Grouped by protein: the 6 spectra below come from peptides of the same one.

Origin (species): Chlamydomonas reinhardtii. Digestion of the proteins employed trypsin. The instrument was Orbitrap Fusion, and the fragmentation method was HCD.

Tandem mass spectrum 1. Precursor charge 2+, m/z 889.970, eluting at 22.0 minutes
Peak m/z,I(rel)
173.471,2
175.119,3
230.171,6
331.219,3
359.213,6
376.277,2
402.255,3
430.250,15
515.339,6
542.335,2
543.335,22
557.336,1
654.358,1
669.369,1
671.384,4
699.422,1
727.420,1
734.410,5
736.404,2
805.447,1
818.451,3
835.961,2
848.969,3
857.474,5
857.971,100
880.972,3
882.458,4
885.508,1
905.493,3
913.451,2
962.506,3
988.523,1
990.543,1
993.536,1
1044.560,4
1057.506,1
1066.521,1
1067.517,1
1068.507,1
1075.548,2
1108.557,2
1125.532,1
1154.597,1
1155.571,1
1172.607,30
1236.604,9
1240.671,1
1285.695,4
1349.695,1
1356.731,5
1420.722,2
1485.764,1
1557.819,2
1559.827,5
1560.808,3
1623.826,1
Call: [TMT6plex]-EALPSM[Oxidation]SFPVSAAAR, 0.99
Explained peaks:
- y1, 175.12
- y7, 671.38
- y8, 818.45
- y9, 905.49
- y12, 1236.60
- y13, 1349.70
- y14, 1420.72
- b1, 359.21
- b2, 430.25
- b3, 543.34
- b5, 727.42
- b8, 1108.56
- y7-17, 654.36
- y10-64, 988.52
- y11-64, 1075.55
- y12-64, 1172.61
- y13-64, 1285.70
- y14-64, 1356.73
- b8-64, 1044.56
- b10-64, 1240.67
- a1, 331.22
- a2, 402.26
- a3, 515.34
- a5, 699.42
- precursor-64^2, 857.97
- precursor-18^2, 880.97
- intact tag, 230.17

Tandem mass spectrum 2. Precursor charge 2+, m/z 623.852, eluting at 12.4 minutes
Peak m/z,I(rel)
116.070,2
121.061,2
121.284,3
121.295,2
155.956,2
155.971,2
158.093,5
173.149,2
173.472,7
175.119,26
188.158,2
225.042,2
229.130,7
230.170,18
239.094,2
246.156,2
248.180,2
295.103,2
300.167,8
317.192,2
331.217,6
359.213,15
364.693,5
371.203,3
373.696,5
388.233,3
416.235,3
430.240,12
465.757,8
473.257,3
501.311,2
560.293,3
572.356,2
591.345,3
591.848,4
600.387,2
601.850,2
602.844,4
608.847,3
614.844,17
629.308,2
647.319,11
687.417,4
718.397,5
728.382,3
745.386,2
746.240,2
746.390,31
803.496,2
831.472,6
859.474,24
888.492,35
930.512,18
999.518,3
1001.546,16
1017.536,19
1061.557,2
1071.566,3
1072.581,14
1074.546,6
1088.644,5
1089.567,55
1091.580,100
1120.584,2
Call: [TMT6plex]-EGGSSVLAAAR, 0.99
Explained peaks:
- y1, 175.12
- y2, 246.16
- y3, 317.19
- y4, 388.23
- y5, 501.31
- y6, 600.39
- y7, 687.42
- y9, 831.47
- y10, 888.49
- b1, 359.21
- b2, 416.24
- b3, 473.26
- b4, 560.29
- b5, 647.32
- b6, 746.39
- b7, 859.47
- b8, 930.51
- b9, 1001.55
- b10, 1072.58
- y1-17, 158.09
- y2-17, 229.13
- y3-17, 300.17
- y4-17, 371.20
- b5-18, 629.31
- b6-18, 728.38
- a1, 331.22
- a6, 718.40
- precursor-18^2, 614.84
- intact tag, 230.17

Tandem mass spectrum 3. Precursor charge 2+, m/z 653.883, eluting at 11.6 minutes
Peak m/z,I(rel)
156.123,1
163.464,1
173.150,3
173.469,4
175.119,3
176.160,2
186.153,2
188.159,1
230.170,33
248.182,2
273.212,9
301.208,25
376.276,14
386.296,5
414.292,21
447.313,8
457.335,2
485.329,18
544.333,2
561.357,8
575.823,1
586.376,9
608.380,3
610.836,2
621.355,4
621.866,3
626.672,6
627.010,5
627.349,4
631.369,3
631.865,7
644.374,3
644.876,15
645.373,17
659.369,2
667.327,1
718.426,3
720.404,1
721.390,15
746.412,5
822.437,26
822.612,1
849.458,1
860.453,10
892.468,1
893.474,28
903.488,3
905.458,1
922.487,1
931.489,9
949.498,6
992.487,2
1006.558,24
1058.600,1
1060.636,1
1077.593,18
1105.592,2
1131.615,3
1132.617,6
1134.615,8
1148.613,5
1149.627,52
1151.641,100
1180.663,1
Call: [TMT6plex]-ALATC[Carbamidomethyl]NAK[TMT6plex], 0.99
Explained peaks:
- y1, 376.28
- y2, 447.31
- y3, 561.36
- y4, 721.39
- y5, 822.44
- y6, 893.47
- y7, 1006.56
- b1, 301.21
- b2, 414.29
- b3, 485.33
- b4, 586.38
- b5, 746.41
- b6, 860.45
- b7, 931.49
- y3-17, 544.33
- a1, 273.21
- a2, 386.30
- a3, 457.34
- a7, 903.49
- precursor-18^2, 644.88
- precursor-17^2, 645.37
- intact tag, 230.17

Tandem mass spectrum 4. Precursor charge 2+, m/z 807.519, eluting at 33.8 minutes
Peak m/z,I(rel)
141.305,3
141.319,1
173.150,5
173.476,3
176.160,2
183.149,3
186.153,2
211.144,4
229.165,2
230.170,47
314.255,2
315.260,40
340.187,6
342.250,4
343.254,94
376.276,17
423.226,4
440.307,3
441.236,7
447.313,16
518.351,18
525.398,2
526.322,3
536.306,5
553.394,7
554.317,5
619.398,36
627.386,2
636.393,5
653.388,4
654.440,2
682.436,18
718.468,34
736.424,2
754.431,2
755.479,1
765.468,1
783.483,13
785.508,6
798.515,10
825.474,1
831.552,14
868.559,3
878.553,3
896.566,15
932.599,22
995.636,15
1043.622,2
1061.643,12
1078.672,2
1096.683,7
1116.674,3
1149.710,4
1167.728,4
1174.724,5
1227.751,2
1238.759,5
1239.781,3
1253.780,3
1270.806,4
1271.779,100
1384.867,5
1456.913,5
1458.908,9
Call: [TMT6plex]-LPLETIVTAAK[TMT6plex], 0.99
Explained peaks:
- y1, 376.28
- y2, 447.31
- y3, 518.35
- y4, 619.40
- y5, 718.47
- y6, 831.55
- y7, 932.60
- y8, 1061.64
- y9, 1174.72
- y10, 1271.78
- y10^2, 636.39
- b1, 343.25
- b2, 440.31
- b3, 553.39
- b4, 682.44
- b5, 783.48
- b6, 896.57
- b7, 995.64
- b8, 1096.68
- b9, 1167.73
- b10, 1238.76
- y10-18, 1253.78
- y10-18^2, 627.39
- b5-18, 765.47
- b6-18, 878.55
- b8-18, 1078.67
- b9-18, 1149.71
- a1, 315.26
- a3, 525.40
- a4, 654.44
- precursor-18^2, 798.52
- internal PL-28, 183.15
- internal PL, 211.14
- internal PLE, 340.19
- internal PLET, 441.24
- internal PLETI, 554.32
- internal PLETIV, 653.39
- intact tag, 230.17

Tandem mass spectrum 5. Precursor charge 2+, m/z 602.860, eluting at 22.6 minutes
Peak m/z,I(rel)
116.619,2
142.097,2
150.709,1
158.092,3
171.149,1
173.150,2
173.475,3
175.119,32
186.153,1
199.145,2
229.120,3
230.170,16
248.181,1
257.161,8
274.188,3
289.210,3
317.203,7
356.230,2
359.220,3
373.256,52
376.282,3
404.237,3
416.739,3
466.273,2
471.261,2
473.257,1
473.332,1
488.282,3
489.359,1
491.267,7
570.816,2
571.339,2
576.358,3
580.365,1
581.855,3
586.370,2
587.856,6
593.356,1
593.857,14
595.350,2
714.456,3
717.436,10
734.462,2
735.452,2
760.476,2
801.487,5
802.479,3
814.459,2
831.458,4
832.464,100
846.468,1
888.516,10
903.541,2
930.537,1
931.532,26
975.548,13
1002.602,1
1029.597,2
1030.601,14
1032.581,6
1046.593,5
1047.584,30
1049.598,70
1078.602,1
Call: [TMT6plex]-SSSLLDVVR, 0.99
Explained peaks:
- y1, 175.12
- y2, 274.19
- y3, 373.26
- y4, 488.28
- y6, 714.46
- y7, 801.49
- y8, 888.52
- b1, 317.20
- b2, 404.24
- b3, 491.27
- b5, 717.44
- b6, 832.46
- b7, 931.53
- b8, 1030.60
- y1-17, 158.09
- y2-17, 257.16
- y3-17, 356.23
- y4-17, 471.26
- b3-18, 473.26
- b6-18, 814.46
- a1, 289.21
- a7, 903.54
- a8, 1002.60
- precursor-18^2, 593.86
- internal VV-28, 171.15
- internal VV, 199.15
- internal LD, 229.12
- intact tag, 230.17

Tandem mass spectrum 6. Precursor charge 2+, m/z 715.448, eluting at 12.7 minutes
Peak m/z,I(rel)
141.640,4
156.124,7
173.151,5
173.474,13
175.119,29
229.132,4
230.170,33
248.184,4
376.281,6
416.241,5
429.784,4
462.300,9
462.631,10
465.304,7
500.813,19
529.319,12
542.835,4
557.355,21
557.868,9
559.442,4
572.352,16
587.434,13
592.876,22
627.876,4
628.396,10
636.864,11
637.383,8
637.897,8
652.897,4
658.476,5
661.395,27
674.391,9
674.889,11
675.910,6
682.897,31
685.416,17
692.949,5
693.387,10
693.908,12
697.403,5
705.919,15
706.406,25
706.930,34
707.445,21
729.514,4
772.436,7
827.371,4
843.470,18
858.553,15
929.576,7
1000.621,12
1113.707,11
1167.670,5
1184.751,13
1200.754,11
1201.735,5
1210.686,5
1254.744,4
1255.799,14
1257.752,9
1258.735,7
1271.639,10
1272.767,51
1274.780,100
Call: [TMT6plex]-K[TMT6plex]AAEAALAAR, 0.99
Explained peaks:
- y1, 175.12
- y6, 572.35
- y8, 772.44
- y9, 843.47
- b1, 587.43
- b2, 658.48
- b3, 729.51
- b4, 858.55
- b5, 929.58
- b5^2, 465.30
- b6, 1000.62
- b6^2, 500.81
- b7, 1113.71
- b7^2, 557.36
- b8, 1184.75
- b8^2, 592.88
- b9, 1255.80
- b9^2, 628.40
- y2-17, 229.13
- a1, 559.44
- precursor-17^2, 706.93
- intact tag, 230.17

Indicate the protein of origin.
AAA+ ATPase domain-containing protein (CHLRE_17g747247v5, A0A2K3CS49).